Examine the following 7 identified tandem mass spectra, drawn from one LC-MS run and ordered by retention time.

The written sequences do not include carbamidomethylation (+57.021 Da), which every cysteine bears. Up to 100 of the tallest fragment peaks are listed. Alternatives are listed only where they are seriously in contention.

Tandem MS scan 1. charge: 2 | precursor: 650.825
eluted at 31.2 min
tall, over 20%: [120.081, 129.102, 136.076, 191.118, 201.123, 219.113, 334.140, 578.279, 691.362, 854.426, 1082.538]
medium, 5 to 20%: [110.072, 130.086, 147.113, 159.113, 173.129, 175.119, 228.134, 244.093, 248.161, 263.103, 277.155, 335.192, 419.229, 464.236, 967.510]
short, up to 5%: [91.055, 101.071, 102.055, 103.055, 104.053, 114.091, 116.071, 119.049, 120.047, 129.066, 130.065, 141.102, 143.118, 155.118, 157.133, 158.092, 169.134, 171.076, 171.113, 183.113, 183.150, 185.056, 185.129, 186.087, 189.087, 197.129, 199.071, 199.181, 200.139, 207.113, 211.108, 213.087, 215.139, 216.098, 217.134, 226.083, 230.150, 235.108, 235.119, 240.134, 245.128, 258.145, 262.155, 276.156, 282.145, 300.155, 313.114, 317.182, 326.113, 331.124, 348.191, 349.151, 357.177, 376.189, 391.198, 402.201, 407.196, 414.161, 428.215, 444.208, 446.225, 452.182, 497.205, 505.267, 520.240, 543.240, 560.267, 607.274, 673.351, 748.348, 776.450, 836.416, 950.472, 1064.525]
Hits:
1. AFDIYLNESTK, high, 99%
Calculated monoisotopic mass: 1299.6347 Da; Backbone bonds with an ion: 9 of 10
Peak annotations: 147.113 is y1, 248.161 is y2, 335.192 is y3, 464.236 is y4, 578.279 is y5, 691.362 is y6, 854.426 is y7, 967.510 is y8, 1082.538 is y9, 219.113 is b2, 334.140 is b3, 129.102 is y1-H2O, 130.086 is y1-NH3, 230.150 is y2-H2O, 317.182 is y3-H2O, 446.225 is y4-H2O, 560.267 is y5-H2O, 673.351 is y6-H2O, 836.416 is y7-H2O, 1064.525 is y9-H2O, 191.118 is a2, 171.076 is int(ST-H2O), 189.087 is int(ST), 200.139 is int(LN-CO), 216.098 is int(NE-CO), 226.083 is int(NE-H2O), 228.134 is int(LN), 235.108 is int(FD-CO), 244.093 is int(NE), 263.103 is int(FD), 277.155 is int(IY), 313.114 is int(NES-H2O), 331.124 is int(NES), 357.177 is int(LNE), 376.189 is int(FDI), 391.198 is int(YLN), 444.208 is int(LNES), 505.267 is int(DIYL), 520.240 is int(YLNE), 102.055 is immonium E, 120.081 is immonium F, 136.076 is immonium Y

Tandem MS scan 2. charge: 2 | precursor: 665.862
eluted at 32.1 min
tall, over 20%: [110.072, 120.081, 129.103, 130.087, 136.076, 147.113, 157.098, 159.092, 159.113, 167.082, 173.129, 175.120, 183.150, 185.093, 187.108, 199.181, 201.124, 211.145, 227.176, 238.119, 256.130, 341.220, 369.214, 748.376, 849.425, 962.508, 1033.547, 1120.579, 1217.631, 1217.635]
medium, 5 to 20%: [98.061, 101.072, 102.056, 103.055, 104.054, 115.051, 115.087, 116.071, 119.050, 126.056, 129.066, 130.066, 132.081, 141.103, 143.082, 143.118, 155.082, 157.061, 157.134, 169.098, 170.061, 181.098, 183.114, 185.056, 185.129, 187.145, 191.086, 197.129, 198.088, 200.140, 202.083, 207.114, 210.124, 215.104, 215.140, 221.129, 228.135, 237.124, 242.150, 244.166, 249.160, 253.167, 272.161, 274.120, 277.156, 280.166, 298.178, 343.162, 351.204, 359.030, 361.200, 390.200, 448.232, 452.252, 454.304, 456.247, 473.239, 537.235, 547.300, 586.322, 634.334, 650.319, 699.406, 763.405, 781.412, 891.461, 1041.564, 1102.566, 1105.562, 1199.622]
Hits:
1. IPSALTNSVSWR, high, 99%
Calculated monoisotopic mass: 1329.7041 Da; Backbone bonds with an ion: 11 of 11
Peak annotations: 175.120 is y1, 361.200 is y2, 448.232 is y3, 547.300 is y4, 634.334 is y5, 748.376 is y6, 849.425 is y7, 962.508 is y8, 1033.547 is y9, 1120.579 is y10, 1217.631 is y11, 211.145 is b2, 298.178 is b3, 369.214 is b4, 1102.566 is y10-H2O, 1199.622 is y11-H2O, 280.166 is b3-H2O, 351.204 is b4-H2O, 183.150 is a2, 341.220 is a4, 238.119 is int(PSA-H2O), 256.130 is int(PSA), 272.161 is int(SAL), 159.092 is immonium W

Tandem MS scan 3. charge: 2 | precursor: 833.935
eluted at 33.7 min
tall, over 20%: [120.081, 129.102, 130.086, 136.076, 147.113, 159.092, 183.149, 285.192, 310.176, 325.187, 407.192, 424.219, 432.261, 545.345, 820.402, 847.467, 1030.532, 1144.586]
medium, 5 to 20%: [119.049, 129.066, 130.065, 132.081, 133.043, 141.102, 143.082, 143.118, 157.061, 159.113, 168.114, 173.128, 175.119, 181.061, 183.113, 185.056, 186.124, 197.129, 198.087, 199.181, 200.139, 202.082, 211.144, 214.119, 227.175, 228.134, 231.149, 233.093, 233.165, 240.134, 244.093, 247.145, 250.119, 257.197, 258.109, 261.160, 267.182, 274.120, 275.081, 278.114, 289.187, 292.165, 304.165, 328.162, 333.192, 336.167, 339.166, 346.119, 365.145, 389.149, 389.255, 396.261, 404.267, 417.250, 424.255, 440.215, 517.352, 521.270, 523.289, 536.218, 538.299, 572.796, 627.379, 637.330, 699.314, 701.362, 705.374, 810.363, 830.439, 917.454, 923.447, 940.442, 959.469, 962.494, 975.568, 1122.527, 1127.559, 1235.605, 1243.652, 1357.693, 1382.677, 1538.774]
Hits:
1. KGVFLCDPLNVNYK, high, 99%
Calculated monoisotopic mass: 1665.8549 Da; Backbone bonds with an ion: 13 of 13
Peak annotations: 147.113 is y1, 310.176 is y2, 424.219 is y3, 523.289 is y4, 637.330 is y5, 847.467 is y7, 962.494 is y8, 1122.527 is y9, 1235.605 is y10, 1382.677 is y11, 1538.774 is y13, 186.124 is b2, 285.192 is b3, 432.261 is b4, 545.345 is b5, 705.374 is b6, 820.402 is b7, 917.454 is b8, 1030.532 is b9, 1144.586 is b10, 572.796 is b10²⁺, 1243.652 is b11, 1357.693 is b12, 129.102 is y1-H2O, 130.086 is y1-NH3, 292.165 is y2-H2O, 407.192 is y3-NH3, 830.439 is y7-NH3, 168.114 is b2-H2O, 267.182 is b3-H2O, 1127.559 is b10-NH3, 257.197 is a3, 404.267 is a4, 517.352 is a5, 183.149 is int(PL-CO), 200.139 is int(LN-CO), 211.144 is int(PL), 214.119 is int(NV), 228.134 is int(LN), 233.165 is int(FL-CO), 247.145 is int(VF), 250.119 is int(NY-CO), 261.160 is int(FL), 274.120 is int(LC), 278.114 is int(NY), 304.165 is int(GVF), 325.187 is int(PLN), 328.162 is int(NVN), 389.149 is int(LCD), 417.250 is int(GVFL), 424.255 is int(PLNV), 440.215 is int(DPLN), 536.218 is int(FLCD), 538.299 is int(PLNVN), 701.362 is int(PLNVNY), 120.081 is immonium F, 133.043 is immonium C(cam), 136.076 is immonium Y

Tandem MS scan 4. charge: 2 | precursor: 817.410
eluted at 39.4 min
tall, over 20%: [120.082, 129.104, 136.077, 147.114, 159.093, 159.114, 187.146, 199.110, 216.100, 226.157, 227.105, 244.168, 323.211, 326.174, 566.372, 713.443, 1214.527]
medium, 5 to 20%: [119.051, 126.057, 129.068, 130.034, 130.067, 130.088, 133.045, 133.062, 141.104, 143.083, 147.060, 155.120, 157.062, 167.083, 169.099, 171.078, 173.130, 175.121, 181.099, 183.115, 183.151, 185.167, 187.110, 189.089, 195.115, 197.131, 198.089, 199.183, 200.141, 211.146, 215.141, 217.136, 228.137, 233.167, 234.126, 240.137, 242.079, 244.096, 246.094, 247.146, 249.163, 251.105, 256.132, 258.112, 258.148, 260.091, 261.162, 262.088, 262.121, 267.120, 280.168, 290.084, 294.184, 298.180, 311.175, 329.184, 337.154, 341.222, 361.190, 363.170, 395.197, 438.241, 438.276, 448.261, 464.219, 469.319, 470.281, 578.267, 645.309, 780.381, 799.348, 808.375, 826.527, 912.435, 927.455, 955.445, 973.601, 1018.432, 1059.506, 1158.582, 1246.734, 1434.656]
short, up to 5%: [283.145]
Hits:
1. LTNFVFLSCNYQK, fairly high, 90%
Calculated monoisotopic mass: 1632.7970 Da; Backbone bonds with an ion: 8 of 12
Peak annotations: 147.114 is y1, 438.241 is y3, 799.348 is y6, 912.435 is y7, 1059.506 is y8, 1158.582 is y9, 215.141 is b2, 329.184 is b3, 129.104 is y1-H2O, 130.088 is y1-NH3, 258.148 is y2-NH3, 197.131 is b2-H2O, 311.175 is b3-H2O, 187.146 is a2, 361.190 is int(NFV), 363.170 is int(TNF), 120.082 is immonium F, 133.045 is immonium C(cam), 136.077 is immonium Y

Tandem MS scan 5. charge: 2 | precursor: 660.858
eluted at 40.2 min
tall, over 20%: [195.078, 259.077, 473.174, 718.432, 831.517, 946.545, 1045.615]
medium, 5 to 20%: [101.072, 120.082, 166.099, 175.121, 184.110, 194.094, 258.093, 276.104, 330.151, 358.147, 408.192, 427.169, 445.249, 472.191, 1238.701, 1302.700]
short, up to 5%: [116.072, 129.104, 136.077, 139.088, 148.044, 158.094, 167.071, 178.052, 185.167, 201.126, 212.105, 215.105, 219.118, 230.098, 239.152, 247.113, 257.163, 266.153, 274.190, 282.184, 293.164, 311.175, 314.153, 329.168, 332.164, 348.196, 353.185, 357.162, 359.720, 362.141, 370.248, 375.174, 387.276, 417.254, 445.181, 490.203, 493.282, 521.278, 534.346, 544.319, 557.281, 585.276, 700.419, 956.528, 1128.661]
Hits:
1. QM[Oxidation]VDIPSFLVR, fairly high, 90%
Calculated monoisotopic mass: 1319.6908 Da; Backbone bonds with an ion: 8 of 10
Peak annotations: 175.121 is y1, 274.190 is y2, 387.276 is y3, 534.346 is y4, 718.432 is y6, 359.720 is y6²⁺, 831.517 is y7, 946.545 is y8, 1045.615 is y9, 276.104 is b2, 375.174 is b3, 490.203 is b4, 158.094 is y1-NH3, 257.163 is y2-NH3, 370.248 is y3-NH3, 700.419 is y6-H2O, 212.105 is b2-CH4SO, 258.093 is b2-H2O, 259.077 is b2-NH3, 311.175 is b3-CH4SO, 357.162 is b3-H2O, 358.147 is b3-NH3, 472.191 is b4-H2O, 473.174 is b4-NH3, 585.276 is b5-H2O, 101.072 is a1, 215.105 is int(VD), 219.118 is int(M[Oxidation]V-CO), 247.113 is int(M[Oxidation]V), 314.153 is int(PSF-H2O), 332.164 is int(PSF), 348.196 is int(SFL), 362.141 is int(M[Oxidation]VD), 445.249 is int(IPSF), 544.319 is int(PSFLV), 120.082 is immonium F

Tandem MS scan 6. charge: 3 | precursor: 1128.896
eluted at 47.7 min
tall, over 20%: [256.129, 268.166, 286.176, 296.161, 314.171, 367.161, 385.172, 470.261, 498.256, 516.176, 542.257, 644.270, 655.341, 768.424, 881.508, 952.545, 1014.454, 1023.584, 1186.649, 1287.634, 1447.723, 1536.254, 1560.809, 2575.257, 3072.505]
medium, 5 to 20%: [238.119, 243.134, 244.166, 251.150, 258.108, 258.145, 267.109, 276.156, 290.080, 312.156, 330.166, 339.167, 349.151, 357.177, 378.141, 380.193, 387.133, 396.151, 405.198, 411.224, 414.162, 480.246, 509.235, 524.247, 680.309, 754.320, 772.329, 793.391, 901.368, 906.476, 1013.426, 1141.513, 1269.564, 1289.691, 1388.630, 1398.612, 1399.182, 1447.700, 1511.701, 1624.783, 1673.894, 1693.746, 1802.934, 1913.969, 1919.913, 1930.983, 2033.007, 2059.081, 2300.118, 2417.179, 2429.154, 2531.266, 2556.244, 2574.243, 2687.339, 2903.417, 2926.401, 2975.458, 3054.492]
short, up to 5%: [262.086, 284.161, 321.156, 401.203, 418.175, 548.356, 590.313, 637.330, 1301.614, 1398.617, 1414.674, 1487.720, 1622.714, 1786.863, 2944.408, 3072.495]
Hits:
1. [Acetyl]-ASIPASELPECEKQELLCTYAALILHEEK, high, 99%
Calculated monoisotopic mass: 3383.6629 Da; Backbone bonds with an ion: 20 of 28
Peak annotations: 276.156 is y2, 405.198 is y3, 542.257 is y4, 655.341 is y5, 768.424 is y6, 881.508 is y7, 952.545 is y8, 1023.584 is y9, 1186.649 is y10, 1447.723 is y12, 1560.809 is y13, 1673.894 is y14, 1802.934 is y15, 1930.983 is y16, 2059.081 is y17, 2574.243 is y21, 1287.634 is y21²⁺, 2687.339 is y22, 2903.417 is y24, 1487.720 is y25²⁺, 1536.254 is y26²⁺, 314.171 is b3, 411.224 is b4, 258.145 is y2-H2O, 524.247 is y4-H2O, 637.330 is y5-H2O, 1913.969 is y16-NH3, 2556.244 is y21-H2O, 3054.492 is y26-NH3, 296.161 is b3-H2O, 286.176 is a3, 238.119 is int(PAS-H2O), 243.134 is int(EL), 251.150 is int(LH), 256.129 is int(PAS), 258.108 is int(QE), 262.086 is int(CT), 267.109 is int(HE), 290.080 is int(EC), 312.156 is int(SEL-H2O), 330.166 is int(SEL), 378.141 is int(HEE-H2O), 380.193 is int(LHE), 385.172 is int(PASE), 387.133 is int(PEC), 396.151 is int(HEE), 401.203 is int(ASEL), 418.175 is int(CEK), 498.256 is int(PASEL), 509.235 is int(LHEE), 516.176 is int(PECE), 644.270 is int(PECEK), 772.329 is int(PECEKQ)

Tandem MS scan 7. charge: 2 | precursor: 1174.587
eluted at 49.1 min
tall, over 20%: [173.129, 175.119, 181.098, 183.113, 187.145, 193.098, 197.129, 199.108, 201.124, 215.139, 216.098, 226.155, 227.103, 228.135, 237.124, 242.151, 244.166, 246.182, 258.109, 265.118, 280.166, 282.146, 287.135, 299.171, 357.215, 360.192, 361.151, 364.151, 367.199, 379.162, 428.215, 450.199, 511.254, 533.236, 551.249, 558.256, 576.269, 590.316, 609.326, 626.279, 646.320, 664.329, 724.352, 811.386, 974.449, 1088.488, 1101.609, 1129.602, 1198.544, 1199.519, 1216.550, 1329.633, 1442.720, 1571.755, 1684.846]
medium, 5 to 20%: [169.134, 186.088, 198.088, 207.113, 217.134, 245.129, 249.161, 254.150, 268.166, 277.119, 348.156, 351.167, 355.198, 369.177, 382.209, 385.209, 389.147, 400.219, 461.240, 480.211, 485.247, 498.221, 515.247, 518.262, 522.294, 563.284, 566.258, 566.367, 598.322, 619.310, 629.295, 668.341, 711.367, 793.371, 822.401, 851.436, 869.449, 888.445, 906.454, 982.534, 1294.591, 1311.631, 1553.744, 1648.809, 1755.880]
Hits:
1. ITYTNAIEILQNYSDSFEVK, high, 99%
Calculated monoisotopic mass: 2347.1584 Da; Backbone bonds with an ion: 14 of 19
Peak annotations: 246.182 is y2, 522.294 is y4, 609.326 is y5, 724.352 is y6, 811.386 is y7, 974.449 is y8, 1088.488 is y9, 1216.550 is y10, 1329.633 is y11, 1442.720 is y12, 1571.755 is y13, 1684.846 is y14, 1755.880 is y15, 215.139 is b2, 664.329 is b6, 906.454 is b8, 357.215 is y3-H2O, 793.371 is y7-H2O, 1198.544 is y10-H2O, 1199.519 is y10-NH3, 1311.631 is y11-H2O, 1553.744 is y13-H2O, 197.129 is b2-H2O, 360.192 is b3-H2O, 461.240 is b4-H2O, 576.269 is b5-NH3, 646.320 is b6-H2O, 888.445 is b8-H2O, 187.145 is a2, 186.088 is int(NA), 198.088 is int(TN-H2O), 216.098 is int(TN), 237.124 is int(TY-CO), 242.151 is int(LQ), 265.118 is int(TY), 277.119 is int(FE), 287.135 is int(TNA), 299.171 is int(NAI), 361.151 is int(YTN-H2O), 364.151 is int(SFE), 379.162 is int(YTN), 400.219 is int(TNAI), 428.215 is int(NAIE), 450.199 is int(YTNA), 480.211 is int(TYTN)

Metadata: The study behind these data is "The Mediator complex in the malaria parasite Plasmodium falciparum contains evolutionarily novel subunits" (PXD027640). organism=Plasmodium falciparum 3D7. The study asks whether Plasmodium falciparum has a Mediator complex. It identifies interaction partners of the conserved Mediator subunit PfMed31 by co-immunoprecipitation of HA-tagged PfMed31 from parasites, followed by mass spectrometry. Only one pull-down run is deposited. Recorded for this sample: strain: 3D7; genotype: PfMed31 HA-tagged; treatment: bait: PfMed31-HA. Peptides were produced with trypsin as the protease. The instrument used was Q Exactive.